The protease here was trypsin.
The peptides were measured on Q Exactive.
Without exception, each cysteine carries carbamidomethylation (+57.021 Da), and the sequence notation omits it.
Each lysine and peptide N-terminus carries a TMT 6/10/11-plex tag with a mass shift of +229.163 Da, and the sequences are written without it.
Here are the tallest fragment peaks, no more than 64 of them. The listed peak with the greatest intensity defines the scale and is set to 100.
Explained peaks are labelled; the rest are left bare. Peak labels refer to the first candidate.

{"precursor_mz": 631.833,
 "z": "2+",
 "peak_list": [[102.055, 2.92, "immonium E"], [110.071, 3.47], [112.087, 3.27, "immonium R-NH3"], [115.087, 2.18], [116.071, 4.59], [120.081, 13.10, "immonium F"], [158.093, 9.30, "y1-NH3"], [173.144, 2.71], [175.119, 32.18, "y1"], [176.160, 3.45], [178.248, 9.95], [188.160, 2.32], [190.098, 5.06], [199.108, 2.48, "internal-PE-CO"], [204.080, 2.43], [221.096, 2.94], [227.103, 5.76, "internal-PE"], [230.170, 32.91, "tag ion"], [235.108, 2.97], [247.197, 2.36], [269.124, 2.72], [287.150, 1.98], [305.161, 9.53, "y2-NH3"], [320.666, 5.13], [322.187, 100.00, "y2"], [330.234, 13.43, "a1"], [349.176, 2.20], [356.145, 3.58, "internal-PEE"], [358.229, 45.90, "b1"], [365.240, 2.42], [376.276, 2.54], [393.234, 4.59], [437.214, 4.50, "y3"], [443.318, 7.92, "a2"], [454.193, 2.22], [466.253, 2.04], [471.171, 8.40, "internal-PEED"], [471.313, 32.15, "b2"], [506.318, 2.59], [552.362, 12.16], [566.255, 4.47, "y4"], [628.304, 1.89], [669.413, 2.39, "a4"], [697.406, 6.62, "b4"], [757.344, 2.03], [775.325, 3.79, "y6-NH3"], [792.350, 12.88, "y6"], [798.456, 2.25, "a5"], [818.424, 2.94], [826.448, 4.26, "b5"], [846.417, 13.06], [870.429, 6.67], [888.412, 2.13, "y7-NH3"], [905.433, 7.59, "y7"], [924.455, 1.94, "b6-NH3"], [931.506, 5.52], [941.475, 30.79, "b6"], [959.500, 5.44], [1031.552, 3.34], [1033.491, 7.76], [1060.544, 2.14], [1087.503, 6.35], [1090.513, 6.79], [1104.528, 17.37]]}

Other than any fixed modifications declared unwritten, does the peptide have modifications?
No, nothing to report.

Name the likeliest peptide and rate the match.
QLPEEDFR (99%)

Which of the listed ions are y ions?
y1, y2, y3, y4, y6 and y7.

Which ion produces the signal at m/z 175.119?
At m/z 175.119 the ion is y1, which denotes the last residue (R), charge 1+.

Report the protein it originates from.
RNA-binding protein 12B (RBM12B, Q8IXT5), residues 645 to 652.

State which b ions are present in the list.
b1, b2, b4, b5 and b6.